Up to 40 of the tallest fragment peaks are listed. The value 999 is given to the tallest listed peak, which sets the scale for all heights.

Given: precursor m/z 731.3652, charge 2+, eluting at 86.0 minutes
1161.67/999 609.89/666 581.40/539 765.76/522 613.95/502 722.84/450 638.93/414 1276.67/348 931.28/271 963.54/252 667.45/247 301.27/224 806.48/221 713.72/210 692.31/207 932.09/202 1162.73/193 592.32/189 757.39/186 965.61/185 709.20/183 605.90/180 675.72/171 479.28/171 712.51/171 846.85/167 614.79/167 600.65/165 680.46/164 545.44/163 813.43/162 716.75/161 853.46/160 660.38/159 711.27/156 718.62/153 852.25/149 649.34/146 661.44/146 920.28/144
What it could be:
- [Carbamidomethyl]-GADPEETILNAFK (possible, 50%)
- GAD[Carbamidomethyl]PEETILNAFK (unlikely, 20%)
Annotation for the first candidate:
1161.67  y10
581.40  y10++
722.84  p-H2O++
638.93  y11++
1276.67  y11
301.27  b3
806.48  y7
1162.73  y10 isotope
592.32  y5
757.39  b7
479.28  y4

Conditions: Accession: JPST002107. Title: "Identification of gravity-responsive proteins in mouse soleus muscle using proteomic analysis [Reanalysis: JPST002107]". Species sampled: Mus musculus. Proteomic study of mouse soleus muscle under altered gravity (spaceflight, hypergravity and hindlimb unloading) to find gravity-responsive proteins linked to muscle and bone loss. Muscles from male C57BL/6J mice were analysed against matched controls, and soluble and insoluble protein fractions appear to have been measured separately. Experimental condition: strain: C57BL/6J; material: soleus muscle; treatment: hypergravity. The sample was digested using trypsin. Mass spectrometer: LTQ Orbitrap Elite. The fragment scans are low resolution (about ±0.5 m/z).